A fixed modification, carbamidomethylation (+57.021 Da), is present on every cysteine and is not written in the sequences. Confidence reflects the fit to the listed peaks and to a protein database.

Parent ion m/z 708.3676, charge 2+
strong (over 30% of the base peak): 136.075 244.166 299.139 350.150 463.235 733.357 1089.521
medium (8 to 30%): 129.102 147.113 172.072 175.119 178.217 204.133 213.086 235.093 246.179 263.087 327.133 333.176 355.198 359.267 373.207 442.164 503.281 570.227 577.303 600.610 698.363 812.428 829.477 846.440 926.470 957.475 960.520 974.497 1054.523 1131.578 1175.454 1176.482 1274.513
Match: GNIGNMQVVAVEGK (prob. 0.90)
Elemental formula: C59H102N18O20S | Monoisotopic mass: 1414.7238 Da | Error: -2.3 ppm | Share of listed intensity explained: 17% | Cleavages seen: 8 of 13 | Precursor neutral mass: 1414.721 Da | Termini: one end was not made by the enzyme
Peaks accounted for:
129.102,y1-H2O
147.113,y1
172.072,b2
204.133,y2
333.176,y3
503.281,y5
570.227,b6-NH3
829.477,y8
960.520,y9
1131.578,y11

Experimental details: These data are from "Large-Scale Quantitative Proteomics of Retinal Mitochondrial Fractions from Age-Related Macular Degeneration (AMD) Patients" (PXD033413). Organism(s): Homo sapiens. Recorded for this sample: material: retinal pigment epithelium, organelle-enriched fraction; clinical group: early AMD (Minnesota Grading System stage 2). The protease used was trypsin. Mass spectrometer: Orbitrap Fusion Lumos.